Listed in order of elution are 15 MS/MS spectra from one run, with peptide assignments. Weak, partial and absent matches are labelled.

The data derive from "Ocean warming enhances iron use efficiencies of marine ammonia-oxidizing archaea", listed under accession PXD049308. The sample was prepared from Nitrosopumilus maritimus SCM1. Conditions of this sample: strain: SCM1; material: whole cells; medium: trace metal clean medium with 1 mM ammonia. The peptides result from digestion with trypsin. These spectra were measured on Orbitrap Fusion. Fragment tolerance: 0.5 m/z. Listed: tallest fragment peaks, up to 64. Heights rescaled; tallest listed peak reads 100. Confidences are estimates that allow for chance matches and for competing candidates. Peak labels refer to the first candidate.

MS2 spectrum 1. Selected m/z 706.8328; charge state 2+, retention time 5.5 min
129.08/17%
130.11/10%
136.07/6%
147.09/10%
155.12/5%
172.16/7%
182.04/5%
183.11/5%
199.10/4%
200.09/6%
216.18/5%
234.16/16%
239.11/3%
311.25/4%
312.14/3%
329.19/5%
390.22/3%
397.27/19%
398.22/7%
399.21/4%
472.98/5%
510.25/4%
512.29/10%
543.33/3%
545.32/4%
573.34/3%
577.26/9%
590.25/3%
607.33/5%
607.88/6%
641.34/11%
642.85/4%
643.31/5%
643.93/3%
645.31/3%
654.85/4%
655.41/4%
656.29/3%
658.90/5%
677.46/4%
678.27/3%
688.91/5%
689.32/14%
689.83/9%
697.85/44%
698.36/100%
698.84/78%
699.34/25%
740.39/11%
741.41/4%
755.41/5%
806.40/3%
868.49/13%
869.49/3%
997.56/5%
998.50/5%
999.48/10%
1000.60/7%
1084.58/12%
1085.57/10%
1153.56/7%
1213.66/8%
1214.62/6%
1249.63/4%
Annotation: y1 +K 147.09; y2 +S 234.16; y3 +Y 397.27; y4 +D 512.29; y5 +E 641.34; y6 +V 740.39; y7 +K 868.49; y8 +E 997.56; y9 +S 1084.58; y10 +E 1213.66; y10²⁺ 607.33; y11²⁺ +A 642.85; b2 +QA 200.09; b3 +E 329.19; b5 +SE 545.32; y1-H2O 129.08; y2-H2O 216.18; b2-H2O 182.04; b2-NH3 183.11; b3-H2O 311.25; b6-H2O 655.41; b7-NH3 755.41; b9-H2O 998.50; b9-NH3 999.48; b11-NH3 1249.63; a2 172.16; prec-H2O²⁺ 697.85; imm(Y) 136.07; y6 M+1 741.41; y7 M+1 869.49; b9-NH3 M+1 1000.60; y9 M+1 1085.57; y10 M+1 1214.62
Likeliest peptide: QAESEKVEDYSK, probability 99%
Elemental formula: C59H93N15O25
Order not shown by the fragments: none

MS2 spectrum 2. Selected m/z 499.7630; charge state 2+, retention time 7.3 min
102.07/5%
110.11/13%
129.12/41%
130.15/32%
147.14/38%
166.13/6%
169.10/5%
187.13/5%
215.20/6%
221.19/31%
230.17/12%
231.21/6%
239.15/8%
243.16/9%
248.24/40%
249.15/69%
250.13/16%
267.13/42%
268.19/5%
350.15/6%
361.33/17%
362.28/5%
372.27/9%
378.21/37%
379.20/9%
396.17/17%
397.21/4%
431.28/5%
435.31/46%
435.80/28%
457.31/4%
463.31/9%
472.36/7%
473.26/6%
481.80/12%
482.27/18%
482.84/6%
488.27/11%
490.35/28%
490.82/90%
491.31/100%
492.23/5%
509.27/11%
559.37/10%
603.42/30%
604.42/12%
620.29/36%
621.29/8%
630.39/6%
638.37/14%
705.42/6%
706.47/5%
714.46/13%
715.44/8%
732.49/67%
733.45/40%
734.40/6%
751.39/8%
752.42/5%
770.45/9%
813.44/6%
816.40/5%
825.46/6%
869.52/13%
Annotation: y1 +K 147.14; y2 +T 248.24; y3 +L 361.33; y4 +E 490.35; y5 +I 603.42; y6 +E 732.49; y7 +H 869.52; y7²⁺ 435.31; b2 +EH 267.13; b3 +E 396.17; b4 +I 509.27; b5 +E 638.37; b6 +L 751.39; y1-H2O 129.12; y2-H2O 230.17; y4-H2O 472.36; y6-H2O 714.46; b2-H2O 249.15; b3-H2O 378.21; b5-H2O 620.29; a1 102.07; a2 239.15; prec-H2O²⁺ 490.82; imm(H) 110.11; y3 M+1 362.28; b3-H2O M+1 379.20; b3 M+1 397.21; y5 M+1 604.42; b5-H2O M+1 621.29; y6 M+1 733.45; b6 M+1 752.42
Likeliest peptide: EHEIELTK, probability 99%
Elemental formula: C43H71N11O16
Order not shown by the fragments: none

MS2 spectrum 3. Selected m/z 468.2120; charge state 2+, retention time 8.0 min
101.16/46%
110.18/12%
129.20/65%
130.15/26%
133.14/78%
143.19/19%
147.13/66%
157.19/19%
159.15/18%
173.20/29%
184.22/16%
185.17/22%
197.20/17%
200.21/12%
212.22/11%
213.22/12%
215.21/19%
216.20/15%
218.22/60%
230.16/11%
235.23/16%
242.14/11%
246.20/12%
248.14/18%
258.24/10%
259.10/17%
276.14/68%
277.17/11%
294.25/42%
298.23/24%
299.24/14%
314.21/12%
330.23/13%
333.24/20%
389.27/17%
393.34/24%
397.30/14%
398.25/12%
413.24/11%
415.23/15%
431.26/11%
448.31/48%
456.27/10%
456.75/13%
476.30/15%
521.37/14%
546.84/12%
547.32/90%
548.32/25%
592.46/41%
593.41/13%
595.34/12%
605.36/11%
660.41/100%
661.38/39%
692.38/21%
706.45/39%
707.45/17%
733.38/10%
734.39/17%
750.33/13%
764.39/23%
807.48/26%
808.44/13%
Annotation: y1 +K 147.13; y2 +A 218.22; y3 +D 333.24; y4 +D 448.31; y5 +V 547.32; y6 +L 660.41; b2 +DC(cam) 276.14; b3 +L 389.27; y1-H2O 129.20; y2-H2O 200.21; y4-NH3 431.26; a2 248.14; y5 M+1 548.32; y6 M+1 661.38
Likeliest peptide: DC(cam)LVDDAK, probability 99%
Elemental formula: C37H62N10O16S
Order not shown by the fragments: D1-C2

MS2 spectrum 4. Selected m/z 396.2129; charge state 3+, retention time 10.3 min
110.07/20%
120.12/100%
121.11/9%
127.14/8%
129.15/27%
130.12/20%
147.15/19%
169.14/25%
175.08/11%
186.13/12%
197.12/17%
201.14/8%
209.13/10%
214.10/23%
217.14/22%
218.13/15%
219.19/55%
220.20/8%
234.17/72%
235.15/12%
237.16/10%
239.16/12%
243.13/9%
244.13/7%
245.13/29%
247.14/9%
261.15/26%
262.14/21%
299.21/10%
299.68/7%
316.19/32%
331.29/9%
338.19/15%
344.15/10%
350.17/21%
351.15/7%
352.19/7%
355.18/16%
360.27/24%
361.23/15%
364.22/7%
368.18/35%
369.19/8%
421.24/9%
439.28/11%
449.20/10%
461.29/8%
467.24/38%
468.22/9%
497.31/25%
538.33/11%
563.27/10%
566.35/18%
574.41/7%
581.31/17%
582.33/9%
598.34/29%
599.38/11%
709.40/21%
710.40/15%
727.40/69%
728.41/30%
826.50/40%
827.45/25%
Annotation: y1 +K 147.15; y2 +N 261.15; y3 +V 360.27; y4 +H 497.31; y5 +T 598.34; y5²⁺ 299.68; y6 +E 727.40; y6²⁺ 364.22; y7 +V 826.50; b2 +VN 214.10; y1-H2O 129.15; b2-NH3 197.12; b3-NH3 344.15; a2 186.13; y2-H2O or y6³⁺ 243.13; imm(H) 110.07; imm(F) 120.12; y5 M+1 599.38; y6 M+1 728.41
Likeliest peptide: VNFVETHVNK, probability 99%
Elemental formula: C53H83N15O16
Order not shown by the fragments: V1-N2

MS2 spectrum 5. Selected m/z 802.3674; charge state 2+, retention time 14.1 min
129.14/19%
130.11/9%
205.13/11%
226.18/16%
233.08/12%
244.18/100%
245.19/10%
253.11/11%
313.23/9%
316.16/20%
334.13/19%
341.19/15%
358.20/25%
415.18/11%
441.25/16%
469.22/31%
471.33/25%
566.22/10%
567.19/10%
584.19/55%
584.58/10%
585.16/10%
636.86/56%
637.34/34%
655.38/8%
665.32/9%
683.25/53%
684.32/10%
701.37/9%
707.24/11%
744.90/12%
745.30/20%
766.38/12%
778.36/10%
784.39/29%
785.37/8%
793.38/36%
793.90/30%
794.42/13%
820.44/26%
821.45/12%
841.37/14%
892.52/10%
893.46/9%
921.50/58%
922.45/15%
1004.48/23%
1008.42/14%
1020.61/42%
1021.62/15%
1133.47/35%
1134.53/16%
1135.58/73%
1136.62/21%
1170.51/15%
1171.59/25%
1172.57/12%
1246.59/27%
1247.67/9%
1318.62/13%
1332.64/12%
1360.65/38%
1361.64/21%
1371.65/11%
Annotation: y2 +PK 244.18; y3 +N 358.20; y4 +L 471.33; y7 +GYE 820.44; y8 +T 921.50; y9 +V 1020.61; y10 +D 1135.58; y11²⁺ +H 636.86; y12²⁺ +E 701.37; y13²⁺ +S 744.90; b4 469.22; b5 +D 584.19; b6 +V 683.25; b7 +T 784.39; b8 +G 841.37; b9 +Y 1004.48; b10 +E 1133.47; b11 +L 1246.59; b12 +N 1360.65; y1-H2O 129.14; y2-H2O 226.18; y3-NH3 341.19; b5-H2O 566.22; b6-H2O 665.32; b7-H2O 766.38; a4 441.25; a6 655.38; a12 1332.64; prec-H2O²⁺ 793.38; b6 M+1 684.32; b7 M+1 785.37; y7 M+1 821.45; y8 M+1 922.45; y9 M+1 1021.62; b10 M+1 1134.53; y10 M+1 1136.62; b11 M+1 1247.67; b12 M+1 1361.64
Likeliest peptide: DSEHDVTGYELNPK, probability 99%
Elemental formula: C68H102N18O27
Order not shown by the fragments: P13-K14

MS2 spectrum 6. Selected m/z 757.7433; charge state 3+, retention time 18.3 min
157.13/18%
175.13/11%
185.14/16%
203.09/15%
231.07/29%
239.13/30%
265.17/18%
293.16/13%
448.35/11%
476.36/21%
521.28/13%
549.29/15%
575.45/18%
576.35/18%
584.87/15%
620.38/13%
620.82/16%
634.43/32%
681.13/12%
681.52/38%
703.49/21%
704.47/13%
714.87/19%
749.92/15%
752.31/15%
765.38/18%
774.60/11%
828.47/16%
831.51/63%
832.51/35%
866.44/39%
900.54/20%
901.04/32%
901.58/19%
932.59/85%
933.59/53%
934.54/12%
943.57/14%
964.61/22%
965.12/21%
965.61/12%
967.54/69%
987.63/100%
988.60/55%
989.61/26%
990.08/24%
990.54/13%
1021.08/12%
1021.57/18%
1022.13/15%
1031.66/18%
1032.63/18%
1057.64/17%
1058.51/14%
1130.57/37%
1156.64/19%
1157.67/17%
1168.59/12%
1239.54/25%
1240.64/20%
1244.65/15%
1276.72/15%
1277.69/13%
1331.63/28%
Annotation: y4 448.35; y9 987.63; y13²⁺ 714.87; y16²⁺ +DEQ 900.54; y17²⁺ +K 964.61; y18²⁺ +L 1021.08; y18³⁺ 681.52; b2 +TE 231.07; b8 943.57; b9 +N 1057.64; b10 +V 1156.64; a2 203.09; y9 M+1 988.60; b9 M+1 1058.51; b10 M+1 1157.67
Likeliest peptide: TELKDEQVNVKPTIVEATEK, probability 90%
Elemental formula: C98H167N25O36
Order not shown by the fragments: T1-E2, D5-Q7, P12-E16, A17-K20

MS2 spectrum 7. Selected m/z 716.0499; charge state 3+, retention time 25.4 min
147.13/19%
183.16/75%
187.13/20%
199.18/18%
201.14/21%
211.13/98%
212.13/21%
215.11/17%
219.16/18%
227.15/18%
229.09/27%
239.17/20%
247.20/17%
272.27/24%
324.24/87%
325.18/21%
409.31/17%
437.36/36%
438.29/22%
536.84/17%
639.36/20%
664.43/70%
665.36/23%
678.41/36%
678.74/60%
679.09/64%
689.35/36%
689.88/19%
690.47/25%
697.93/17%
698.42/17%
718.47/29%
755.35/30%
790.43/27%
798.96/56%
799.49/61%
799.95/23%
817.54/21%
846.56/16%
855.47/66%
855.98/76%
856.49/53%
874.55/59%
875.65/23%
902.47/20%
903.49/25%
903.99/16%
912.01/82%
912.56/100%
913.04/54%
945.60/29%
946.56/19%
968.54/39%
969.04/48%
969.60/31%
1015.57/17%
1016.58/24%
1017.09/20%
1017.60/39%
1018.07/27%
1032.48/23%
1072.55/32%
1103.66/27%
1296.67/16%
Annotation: y1 +K 147.13; y5 664.43; y7 +TH 902.47; y12²⁺ 697.93; y13²⁺ +D 755.35; y14²⁺ +S 798.96; y16²⁺ +LL 912.01; y17²⁺ +L 968.54; y18²⁺ +P 1017.09; y18³⁺ 678.74; b2 +IP 211.13; b3 +L 324.24; b4 +L 437.36; a2 183.16; a4 409.31; y5 M+1 665.36
Likeliest peptide: IPLLLSDQGGLHTHPEYQK, probability 99%
Elemental formula: C97H152N26O29
Order not shown by the fragments: Q8-H12, T13-H14, P15-Q18

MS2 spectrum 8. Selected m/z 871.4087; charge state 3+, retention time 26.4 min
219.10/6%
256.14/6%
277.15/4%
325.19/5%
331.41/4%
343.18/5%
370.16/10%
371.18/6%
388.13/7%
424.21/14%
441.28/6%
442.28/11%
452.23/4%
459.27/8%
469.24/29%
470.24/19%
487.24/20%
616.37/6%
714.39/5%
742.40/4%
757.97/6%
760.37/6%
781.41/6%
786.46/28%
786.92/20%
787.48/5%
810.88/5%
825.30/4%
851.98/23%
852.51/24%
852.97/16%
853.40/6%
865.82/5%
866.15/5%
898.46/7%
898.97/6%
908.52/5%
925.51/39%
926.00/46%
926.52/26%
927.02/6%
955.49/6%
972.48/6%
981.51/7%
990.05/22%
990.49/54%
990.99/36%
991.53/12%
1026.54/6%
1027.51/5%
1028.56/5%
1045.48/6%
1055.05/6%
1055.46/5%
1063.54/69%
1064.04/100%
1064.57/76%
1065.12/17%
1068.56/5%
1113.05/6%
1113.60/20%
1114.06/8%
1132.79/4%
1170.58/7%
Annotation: y3 +IAK 331.41; y13²⁺ 714.39; y14²⁺ +S 757.97; y15²⁺ +G 786.46; y16²⁺ +M 851.98; y17²⁺ +F 925.51; y18²⁺ +E 990.05; y19²⁺ +F 1063.54; y20²⁺ +V 1113.05; b4 388.13; b5 +V 487.24; b3-H2O 256.14; b4-H2O 370.16; b5-H2O 469.24; b6-H2O 616.37
Likeliest peptide: EGSNVFEFMGSSSSSERPTQHIAK, probability 90%
Elemental formula: C110H170N32O40S
Order not shown by the fragments: E1-N4, S12-H21, I22-K24

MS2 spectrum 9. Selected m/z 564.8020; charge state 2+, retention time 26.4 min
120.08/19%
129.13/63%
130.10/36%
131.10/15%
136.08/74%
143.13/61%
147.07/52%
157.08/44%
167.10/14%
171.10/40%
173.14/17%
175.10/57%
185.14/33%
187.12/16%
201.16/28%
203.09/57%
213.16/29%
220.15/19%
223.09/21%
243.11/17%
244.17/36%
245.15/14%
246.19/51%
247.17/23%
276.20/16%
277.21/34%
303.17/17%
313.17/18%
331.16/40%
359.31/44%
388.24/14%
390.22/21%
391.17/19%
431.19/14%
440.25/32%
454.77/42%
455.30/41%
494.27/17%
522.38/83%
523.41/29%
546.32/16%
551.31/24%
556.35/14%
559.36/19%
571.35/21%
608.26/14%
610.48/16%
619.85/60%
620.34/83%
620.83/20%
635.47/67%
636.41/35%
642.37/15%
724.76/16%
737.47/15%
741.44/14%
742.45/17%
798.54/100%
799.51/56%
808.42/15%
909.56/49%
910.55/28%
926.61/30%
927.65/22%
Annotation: y1 +K 147.07; y2 +V 246.19; y3 +L 359.31; y4 +Y 522.38; y5 +L 635.47; y6 +Y 798.54; y7 +Q 926.61; b2 +SD 203.09; b3 +Q 331.16; b4 +Y 494.27; y1-H2O 129.13; b2-H2O 185.14; b3-H2O 313.17; a2 175.10; a3 303.17; imm(Y) 136.08; y4 M+1 523.41; y5 M+1 636.41; y6 M+1 799.51; y7 M+1 927.65
Likeliest peptide: SDQYLYLVK, probability 99%
Elemental formula: C53H81N11O16
Order not shown by the fragments: S1-D2

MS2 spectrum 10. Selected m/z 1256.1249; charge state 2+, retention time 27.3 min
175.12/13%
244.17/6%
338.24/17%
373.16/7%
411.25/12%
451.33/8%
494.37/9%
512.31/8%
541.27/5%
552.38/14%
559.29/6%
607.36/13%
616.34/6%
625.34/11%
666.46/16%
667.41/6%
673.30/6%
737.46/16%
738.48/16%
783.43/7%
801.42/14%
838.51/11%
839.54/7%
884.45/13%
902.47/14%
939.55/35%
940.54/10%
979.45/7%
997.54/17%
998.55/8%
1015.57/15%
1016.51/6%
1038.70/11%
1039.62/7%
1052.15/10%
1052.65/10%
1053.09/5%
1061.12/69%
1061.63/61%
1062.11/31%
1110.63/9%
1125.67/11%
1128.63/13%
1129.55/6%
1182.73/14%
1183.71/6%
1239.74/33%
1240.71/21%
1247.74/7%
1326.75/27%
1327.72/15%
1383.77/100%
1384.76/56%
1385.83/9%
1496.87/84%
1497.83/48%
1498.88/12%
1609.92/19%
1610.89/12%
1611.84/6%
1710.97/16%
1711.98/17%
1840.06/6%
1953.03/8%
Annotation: y2 +YR 338.24; y3 +I 451.33; y4 +T 552.38; y5 +N 666.46; y6 +A 737.46; y7 +T 838.51; y8 +T 939.55; y9 +V 1038.70; y10 +S 1125.67; y11 +G 1182.73; y12 +G 1239.74; y13 +S 1326.75; y14 +G 1383.77; y15 +L 1496.87; y16 +I 1609.92; y17 +T 1710.97; y21 1953.03; y23²⁺ +PA 1061.12; b6 559.29; b7 +G 616.34; b8 +G 673.30; b10 +GA 801.42; b11 +T 902.47; b12 +I 1015.57; b13 +L 1128.63; y23-H2O²⁺ 1052.15; b3-H2O 244.17; b4-H2O 373.16; b6-H2O 541.27; b10-H2O 783.43; b11-H2O 884.45; b12-H2O 997.54; b13-H2O 1110.63; b2 or y1 175.12; y5 M+1 667.41; y7 M+1 839.54; y8 M+1 940.54; b12 M+1 1016.51; y9 M+1 1039.62; b13 M+1 1129.55; y11 M+1 1183.71; y12 M+1 1240.71; y13 M+1 1327.72; y14 M+1 1384.76; y15 M+1 1497.83; y16 M+1 1610.89; y17 M+1 1711.98
Likeliest peptide: SSSEPAGGGATILGSGGSVTTANTIYR, probability 99%
Elemental formula: C104H171N31O41
Order not shown by the fragments: S1-E4, P5-A6, G9-A10, Y26-R27

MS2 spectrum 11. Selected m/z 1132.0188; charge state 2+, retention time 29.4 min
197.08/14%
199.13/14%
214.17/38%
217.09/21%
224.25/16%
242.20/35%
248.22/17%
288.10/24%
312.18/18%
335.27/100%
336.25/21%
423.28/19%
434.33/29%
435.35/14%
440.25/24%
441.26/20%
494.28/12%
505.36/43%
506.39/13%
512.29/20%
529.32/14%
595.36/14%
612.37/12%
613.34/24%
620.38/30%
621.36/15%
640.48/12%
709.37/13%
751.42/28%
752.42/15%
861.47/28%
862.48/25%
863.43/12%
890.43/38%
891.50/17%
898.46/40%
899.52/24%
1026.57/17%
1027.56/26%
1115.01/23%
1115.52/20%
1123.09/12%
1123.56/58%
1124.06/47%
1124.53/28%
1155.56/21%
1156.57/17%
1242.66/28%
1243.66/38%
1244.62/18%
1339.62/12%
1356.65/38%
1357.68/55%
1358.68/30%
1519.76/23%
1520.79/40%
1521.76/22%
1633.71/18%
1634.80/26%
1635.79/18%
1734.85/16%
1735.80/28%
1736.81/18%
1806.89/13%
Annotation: y2 +TK 248.22; y3 +S 335.27; y4 +V 434.33; y5 +A 505.36; y6 +D 620.38; y7 +M 751.42; y8 +F 898.46; y9 +Q 1026.57; y10 +E 1155.56; y11 +S 1242.66; y12 +N 1356.65; y13 +Y 1519.76; y14 +N 1633.71; y15 +T 1734.85; b2 +QL 242.20; b5 +SEA 529.32; y12-NH3 1339.62; b2-H2O 224.25; b3-NH3 312.18; b4-H2O 440.25; b5-NH3 512.29; b6-H2O 612.37; b6-NH3 613.34; b8-NH3 890.43; a2 214.17; prec-H2O²⁺ 1123.09; y5 M+1 506.39; y6 M+1 621.36; y7 M+1 752.42; b8-NH3 M+1 891.50; y8 M+1 899.52; y10 M+1 1156.57
Likeliest peptide: QLSEATNYNSEQFMDAVSTK, probability 99%
Elemental formula: C95H147N25O37S
Order not shown by the fragments: Q1-L2, S3-A5, T19-K20

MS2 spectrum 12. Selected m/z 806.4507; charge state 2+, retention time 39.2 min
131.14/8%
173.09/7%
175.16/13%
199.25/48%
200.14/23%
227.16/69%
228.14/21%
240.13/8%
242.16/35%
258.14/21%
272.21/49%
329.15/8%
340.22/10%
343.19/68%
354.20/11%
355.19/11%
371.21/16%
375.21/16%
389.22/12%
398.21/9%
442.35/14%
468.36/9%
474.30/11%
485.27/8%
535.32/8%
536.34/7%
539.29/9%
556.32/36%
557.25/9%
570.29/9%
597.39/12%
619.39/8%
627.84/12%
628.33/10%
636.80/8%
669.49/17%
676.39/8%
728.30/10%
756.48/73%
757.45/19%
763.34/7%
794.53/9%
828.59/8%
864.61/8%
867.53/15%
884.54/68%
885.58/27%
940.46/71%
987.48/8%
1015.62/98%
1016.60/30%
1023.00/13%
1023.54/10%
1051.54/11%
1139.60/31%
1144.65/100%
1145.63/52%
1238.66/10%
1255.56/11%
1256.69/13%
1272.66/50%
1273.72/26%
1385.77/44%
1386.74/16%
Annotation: y1 +R 175.16; y2 +P 272.21; y3 +A 343.19; y4 +V 442.35; y5 +N 556.32; y6 +L 669.49; y7 +S 756.48; y8 +Q 884.54; y9 +M 1015.62; y10 +E 1144.65; y11 +Q 1272.66; y11²⁺ 636.80; y12 +L 1385.77; b2 +LL 227.16; b3 +L 340.22; b4 +Q 468.36; b5 +E 597.39; b6 +M 728.30; y5-NH3 539.29; y8-NH3 867.53; y11-NH3 1255.56; y11-H2O²⁺ 627.84; a2 199.25; a7 828.59; y5 M+1 557.25; y7 M+1 757.45; y8 M+1 885.58; y9 M+1 1016.60; y10 M+1 1145.63; y11 M+1 1273.72; y12 M+1 1386.74
Likeliest peptide: LLLQEMQSLNVAPR, probability 99%
Elemental formula: C70H122N20O21S
Order not shown by the fragments: none

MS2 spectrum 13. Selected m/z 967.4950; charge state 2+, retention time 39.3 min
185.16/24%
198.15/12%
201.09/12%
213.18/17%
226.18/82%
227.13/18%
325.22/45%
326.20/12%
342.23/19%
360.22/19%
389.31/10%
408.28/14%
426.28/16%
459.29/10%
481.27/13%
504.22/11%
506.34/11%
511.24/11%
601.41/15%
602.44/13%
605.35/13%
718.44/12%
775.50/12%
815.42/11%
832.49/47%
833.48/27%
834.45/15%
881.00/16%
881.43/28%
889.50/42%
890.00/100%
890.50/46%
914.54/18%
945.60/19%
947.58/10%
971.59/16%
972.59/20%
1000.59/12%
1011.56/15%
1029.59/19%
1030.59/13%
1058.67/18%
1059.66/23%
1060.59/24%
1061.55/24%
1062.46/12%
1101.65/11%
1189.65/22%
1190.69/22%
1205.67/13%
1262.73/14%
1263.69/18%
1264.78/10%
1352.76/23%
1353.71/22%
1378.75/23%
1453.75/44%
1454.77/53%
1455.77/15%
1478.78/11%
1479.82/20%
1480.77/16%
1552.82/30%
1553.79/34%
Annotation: y3 +EIK 389.31; y4 +D 504.22; y5 +T 605.35; y6 +L 718.44; y7 +G 775.50; y8 +G 832.49; y9 +I 945.60; y10 +D 1060.59; y11 +E 1189.65; y12 +Y 1352.76; y13 +T 1453.75; y14 +V 1552.82; y16²⁺ +PQ 889.50; b5 481.27; y8-NH3 815.42; b9-H2O 971.59; a3 226.18; y8 M+1 833.48; y12 M+1 1353.71; y14 M+1 1553.79
Likeliest peptide: GVPQVTYEDIGGLTDEIK, probability 99%
Elemental formula: C85H136N20O31
Order not shown by the fragments: G1-V2, P3-Q4, E16-K18

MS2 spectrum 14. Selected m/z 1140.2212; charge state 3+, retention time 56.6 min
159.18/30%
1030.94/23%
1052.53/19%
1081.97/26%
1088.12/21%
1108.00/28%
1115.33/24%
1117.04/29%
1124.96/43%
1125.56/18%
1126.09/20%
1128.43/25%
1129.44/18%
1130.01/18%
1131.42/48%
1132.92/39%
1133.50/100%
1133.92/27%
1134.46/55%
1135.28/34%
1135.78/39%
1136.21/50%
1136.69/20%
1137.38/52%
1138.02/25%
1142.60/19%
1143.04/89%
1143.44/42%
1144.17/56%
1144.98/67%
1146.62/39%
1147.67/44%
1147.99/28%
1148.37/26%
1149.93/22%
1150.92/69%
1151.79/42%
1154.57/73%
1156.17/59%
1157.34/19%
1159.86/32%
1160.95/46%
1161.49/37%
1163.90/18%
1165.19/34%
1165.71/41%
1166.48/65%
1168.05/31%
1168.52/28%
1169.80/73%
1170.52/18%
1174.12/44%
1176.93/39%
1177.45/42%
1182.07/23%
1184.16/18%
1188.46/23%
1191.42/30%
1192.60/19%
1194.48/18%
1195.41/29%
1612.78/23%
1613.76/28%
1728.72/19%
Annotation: y10 1170.52; y14 1612.78; y20²⁺ 1184.16; b10 1052.53; b11 +L 1165.71; b20²⁺ 1124.96; b11-H2O 1147.67; imm(W) 159.18; y14 M+1 1613.76
Likeliest peptide: VSQVHATITDLWLNIDPTDEDSWTFATNTK, probability 60%; else another sequence or form, probability 40%

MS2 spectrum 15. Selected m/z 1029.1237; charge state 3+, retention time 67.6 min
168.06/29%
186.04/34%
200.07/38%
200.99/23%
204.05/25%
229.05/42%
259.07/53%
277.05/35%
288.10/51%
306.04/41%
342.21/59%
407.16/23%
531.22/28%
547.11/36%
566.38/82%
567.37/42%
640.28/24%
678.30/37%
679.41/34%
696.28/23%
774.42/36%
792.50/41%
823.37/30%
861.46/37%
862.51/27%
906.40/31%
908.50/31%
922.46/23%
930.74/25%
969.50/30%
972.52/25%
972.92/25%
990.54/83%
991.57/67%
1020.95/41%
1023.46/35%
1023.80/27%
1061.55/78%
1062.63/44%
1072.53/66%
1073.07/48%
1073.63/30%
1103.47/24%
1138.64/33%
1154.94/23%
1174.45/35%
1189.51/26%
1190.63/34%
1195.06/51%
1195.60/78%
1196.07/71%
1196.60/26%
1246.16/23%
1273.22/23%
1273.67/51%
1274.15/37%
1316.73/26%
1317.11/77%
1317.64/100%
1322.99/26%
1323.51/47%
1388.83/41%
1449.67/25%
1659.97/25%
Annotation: y2 +GK 204.05; y10 972.52; y22²⁺ 1174.45; y25²⁺ +ANI 1323.51; b2 +DI 229.05; b3 +L 342.21; y2-H2O 186.04
Likeliest peptide: DILVANIDGEYC(cam)ATDDSC(cam)THSGASLSEGK, probability 90%
Elemental formula: C125H197N35O52S2
Order not shown by the fragments: D1-I2, A5-I7, D8-T19, H20-E27, G28-K29